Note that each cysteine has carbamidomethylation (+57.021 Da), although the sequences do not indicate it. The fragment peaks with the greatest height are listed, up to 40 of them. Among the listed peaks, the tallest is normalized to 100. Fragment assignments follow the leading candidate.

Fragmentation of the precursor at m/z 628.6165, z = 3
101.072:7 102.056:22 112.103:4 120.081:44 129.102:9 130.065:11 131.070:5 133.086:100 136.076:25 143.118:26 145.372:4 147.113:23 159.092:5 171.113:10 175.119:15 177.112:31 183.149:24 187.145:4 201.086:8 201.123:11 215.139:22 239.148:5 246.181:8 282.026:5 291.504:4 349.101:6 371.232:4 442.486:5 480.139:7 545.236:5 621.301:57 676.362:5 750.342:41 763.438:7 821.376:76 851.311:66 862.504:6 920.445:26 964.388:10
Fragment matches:
mz,ion
147.113,y1+
246.181,y2+
621.301,y6+
750.342,y7+
821.376,y8+
920.445,y9+
349.101,b3+
480.139,b4+
851.311,b7+
964.388,b8+
129.102,y1-H2O+
143.118,internal VA-CO
171.113,internal VA
201.086,internal AE
102.056,immonium E
Peptide matches:
* CMGMLEEIVAEGCSAVK (confident)
Modified residues: only the fixed ones; Elemental formula: C76H130N20O27S4; Monoisotopic mass: 1882.8297 Da; Error: -1.1 ppm; Backbone bonds with an ion: 9 of 16; Neutral mass: 1882.828 Da

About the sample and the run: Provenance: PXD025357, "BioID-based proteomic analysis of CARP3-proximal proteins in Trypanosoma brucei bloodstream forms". Sample origin: Trypanosoma brucei. Peptides were produced with trypsin as the protease. Tandem mass spectra were obtained on Q Exactive. Processing: isotope clusters collapsed and converted to charge 1; other peaks left as measured.